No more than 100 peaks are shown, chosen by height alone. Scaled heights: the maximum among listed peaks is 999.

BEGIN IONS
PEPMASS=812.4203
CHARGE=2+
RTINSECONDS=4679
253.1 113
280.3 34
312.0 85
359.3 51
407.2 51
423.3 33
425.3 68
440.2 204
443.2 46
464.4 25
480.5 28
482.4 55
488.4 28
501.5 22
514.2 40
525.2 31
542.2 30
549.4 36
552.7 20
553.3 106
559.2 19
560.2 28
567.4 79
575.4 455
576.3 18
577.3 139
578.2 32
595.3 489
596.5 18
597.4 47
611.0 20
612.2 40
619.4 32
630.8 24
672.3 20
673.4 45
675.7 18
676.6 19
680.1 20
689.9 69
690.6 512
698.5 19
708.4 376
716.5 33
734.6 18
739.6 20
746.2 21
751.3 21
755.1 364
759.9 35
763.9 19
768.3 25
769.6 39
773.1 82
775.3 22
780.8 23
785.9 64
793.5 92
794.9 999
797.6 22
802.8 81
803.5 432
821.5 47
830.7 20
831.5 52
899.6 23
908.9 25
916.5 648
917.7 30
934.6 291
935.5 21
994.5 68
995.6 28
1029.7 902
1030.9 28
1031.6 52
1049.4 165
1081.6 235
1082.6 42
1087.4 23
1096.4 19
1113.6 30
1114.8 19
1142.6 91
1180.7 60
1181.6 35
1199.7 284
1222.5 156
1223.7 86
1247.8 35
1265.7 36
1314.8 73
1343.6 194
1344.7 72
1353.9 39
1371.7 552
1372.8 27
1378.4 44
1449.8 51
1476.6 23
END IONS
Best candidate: DHGDGILLIDSEIAR (0.99)
Theoretical neutral mass: 1622.8264 Da | Error: -0.2 ppm | Explained intensity: 58% | Backbone bonds with an ion: 13 of 14 | Protein: 26S proteasome regulatory subunit RPN9 (RPN9, Q04062) | Location: 121-135 | Species: Saccharomyces cerevisiae | Neutral mass: 1622.826 Da | Stretches of unproven order: I13-A14
Interpreted peaks: 1029.7 y_9+ | 916.5 y_8+ | 1371.7 y_13+ | 690.6 y_6+ | 595.3 b_6+ | 575.4 y_5+ | 708.4 b_7+ | 755.1 y_14++ | 934.6 b_9+ | 1199.7 y_11+ | 1049.4 b_10+ | 577.3 b_6-H2O+ | 253.1 b_2+ | 793.5 a_8+ | 1142.6 y_10+ | 1314.8 y_12+ | 425.3 b_4+ | 1031.6 b_10-H2O+ | 1449.8 b_14+ | 359.3 y_3+ | 407.2 b_4-H2O+ | 821.5 b_8+ | 673.4 y_6-NH3+ | 1353.9 y_13-H2O+ | 1265.7 b_12+ | 1247.8 b_12-H2O+ | 578.2 b_6-H2O+ isotope | 488.4 y_4+ | 1372.8 y_13+ isotope | 899.6 y_8-NH3+ | 935.5 b_9+ isotope | 596.5 b_6+ isotope | 576.3 y_5+ isotope

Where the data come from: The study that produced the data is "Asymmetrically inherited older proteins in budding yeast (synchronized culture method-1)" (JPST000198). Sample: Saccharomyces cerevisiae. The study looks for older proteins that are asymmetrically kept by budding yeast mother cells during division. Cells were synchronized in G1 with alpha-factor mating pheromone, then grown through one cycle while newly made proteins were labelled with a stable isotope amino acid. Mother and daughter cells were then separated and analysed in three datasets, each split into fractions. Sample conditions: material: mother cells; treatment: alpha-factor synchronization; time: one cell cycle after G1 release; fraction: fraction 2. Peptides were generated by digestion with trypsin. Analysis was carried out on LTQ Orbitrap. The fragment scans are low resolution (about ±0.5 m/z).